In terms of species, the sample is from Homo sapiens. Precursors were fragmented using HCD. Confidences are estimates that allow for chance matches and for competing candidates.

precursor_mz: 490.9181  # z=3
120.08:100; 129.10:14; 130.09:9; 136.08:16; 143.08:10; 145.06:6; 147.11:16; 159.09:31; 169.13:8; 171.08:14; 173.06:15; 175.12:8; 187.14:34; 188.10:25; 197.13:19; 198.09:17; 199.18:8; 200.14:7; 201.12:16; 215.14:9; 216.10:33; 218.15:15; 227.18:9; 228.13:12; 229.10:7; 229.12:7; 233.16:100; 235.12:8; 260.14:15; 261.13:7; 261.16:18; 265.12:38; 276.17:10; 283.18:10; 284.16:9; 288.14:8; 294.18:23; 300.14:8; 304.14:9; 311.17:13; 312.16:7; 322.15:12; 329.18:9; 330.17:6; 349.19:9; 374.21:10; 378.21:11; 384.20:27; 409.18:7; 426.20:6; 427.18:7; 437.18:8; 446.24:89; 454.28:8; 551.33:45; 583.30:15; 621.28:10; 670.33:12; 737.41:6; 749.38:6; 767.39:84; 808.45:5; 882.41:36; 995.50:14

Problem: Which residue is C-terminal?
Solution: Lysine (K).

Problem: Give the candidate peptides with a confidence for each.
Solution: FLNTIDPSHPMAK
Assignment confidence: confident, 99%

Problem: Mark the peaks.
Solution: 233.16 = a2 | 120.08 = F immonium | 446.24 = y4 | 767.39 = y7 | 882.41 = y8 | 187.14 = internal TI-28 | 216.10 = internal NT | 384.20 = y7^2 | 188.10 = internal NT-28 | 197.13 = internal TI-18 | 261.16 = b2 | 198.09 = internal NT-18 | 201.12 = y2-17 | 147.11 = y1 | 218.15 = y2 | 583.30 = y5 | 995.50 = y9 | 129.10 = y1-18 | 311.17 = internal LNT-18 | 228.13 = internal LN | 670.33 = y6 | 322.15 = internal PSH | 621.28 = internal PSHPMA | 215.14 = internal TI | 349.19 = y3 | 304.14 = internal PSH-18 | 329.18 = internal LNT | 130.09 = y1-17 | 300.14 = internal PMA | 437.18 = internal DPSH | 235.12 = internal HP | 312.16 = internal TID-18 | 229.12 = internal ID | 229.10 = internal PM | 200.14 = y2-18 | 330.17 = internal TID | 749.38 = y7-18

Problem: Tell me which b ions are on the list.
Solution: b2.